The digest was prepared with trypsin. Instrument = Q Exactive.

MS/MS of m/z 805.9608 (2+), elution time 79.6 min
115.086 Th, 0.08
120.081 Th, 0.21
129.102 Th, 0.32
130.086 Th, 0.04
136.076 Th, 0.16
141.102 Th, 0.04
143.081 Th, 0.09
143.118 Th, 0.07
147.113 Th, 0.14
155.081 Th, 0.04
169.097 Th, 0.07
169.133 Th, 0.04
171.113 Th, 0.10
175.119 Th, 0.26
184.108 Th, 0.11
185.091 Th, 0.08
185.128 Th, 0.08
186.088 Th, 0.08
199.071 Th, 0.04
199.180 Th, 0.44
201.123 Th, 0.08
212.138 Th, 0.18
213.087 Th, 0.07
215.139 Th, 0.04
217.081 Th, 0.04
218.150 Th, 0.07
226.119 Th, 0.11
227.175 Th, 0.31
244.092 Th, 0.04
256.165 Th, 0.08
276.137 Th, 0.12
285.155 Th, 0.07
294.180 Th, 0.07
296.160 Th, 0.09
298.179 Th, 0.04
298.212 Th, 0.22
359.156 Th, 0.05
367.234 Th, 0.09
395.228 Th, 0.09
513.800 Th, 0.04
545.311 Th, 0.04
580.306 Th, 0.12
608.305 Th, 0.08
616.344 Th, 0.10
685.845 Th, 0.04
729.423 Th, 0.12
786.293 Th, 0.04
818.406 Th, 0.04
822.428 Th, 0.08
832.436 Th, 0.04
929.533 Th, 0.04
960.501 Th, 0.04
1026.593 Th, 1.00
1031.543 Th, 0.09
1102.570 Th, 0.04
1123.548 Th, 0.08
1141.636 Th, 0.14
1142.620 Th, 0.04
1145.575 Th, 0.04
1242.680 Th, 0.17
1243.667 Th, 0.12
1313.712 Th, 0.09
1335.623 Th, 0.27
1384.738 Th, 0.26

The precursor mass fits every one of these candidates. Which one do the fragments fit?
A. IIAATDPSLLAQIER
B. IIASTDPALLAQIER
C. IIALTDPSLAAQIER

A, which is IIAATDPSLLAQIER. b and y ions matched in the spectrum: 13 for A, 8 for B and 7 for C.

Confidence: 0.99
Fragment annotation: 175.119 y1 | 545.311 y4 | 616.344 y5 | 729.423 y6 | 929.533 y8 | 1026.593 y9 | 513.800 y9^2 | 1141.636 y10 | 1242.680 y11 | 1313.712 y12 | 1384.738 y13 | 227.175 b2 | 298.212 b3 | 199.180 a2 | 115.086 internal AA-CO | 143.081 internal AA | 185.091 internal PS | 185.128 internal IA | 199.071 internal TD-H2O | 201.123 internal SL | 213.087 internal DP | 217.081 internal TD | 256.165 internal IAA | 359.156 internal AATD